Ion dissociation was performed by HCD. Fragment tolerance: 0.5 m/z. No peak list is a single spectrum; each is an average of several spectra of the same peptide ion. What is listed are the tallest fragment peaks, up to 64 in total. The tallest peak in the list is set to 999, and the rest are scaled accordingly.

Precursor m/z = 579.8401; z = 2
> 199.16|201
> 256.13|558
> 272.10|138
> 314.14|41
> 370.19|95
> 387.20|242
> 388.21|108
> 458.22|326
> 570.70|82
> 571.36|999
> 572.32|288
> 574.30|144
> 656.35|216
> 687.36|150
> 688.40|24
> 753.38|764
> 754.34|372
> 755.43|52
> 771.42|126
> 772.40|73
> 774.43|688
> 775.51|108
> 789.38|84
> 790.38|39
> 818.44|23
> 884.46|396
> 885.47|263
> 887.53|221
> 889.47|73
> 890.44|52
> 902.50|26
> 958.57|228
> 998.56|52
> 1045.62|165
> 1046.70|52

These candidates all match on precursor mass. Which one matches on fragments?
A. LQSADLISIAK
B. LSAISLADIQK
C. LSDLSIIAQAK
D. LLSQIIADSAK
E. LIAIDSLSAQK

B. How many b and y ions match? 1 for A, 11 for B, 2 for C, 2 for D and 2 for E.

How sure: 99%
Peaks accounted for: 272.10 = b3+, 370.19 = y3-H2O+, 388.21 = y3+, 570.70 = precursor-H2O++, 574.30 = y5+, 656.35 = b7+, 687.36 = y6+, 688.40 = y6+ iso1, 753.38 = b8-H2O+, 754.34 = b8-H2O+ iso1, 771.42 = b8+, 772.40 = b8+ iso1, 774.43 = y7+, 775.51 = y7+ iso1, 884.46 = b9+, 885.47 = b9+ iso1, 887.53 = y8+, 958.57 = y9+, 1045.62 = y10+, 1046.70 = y10+ iso1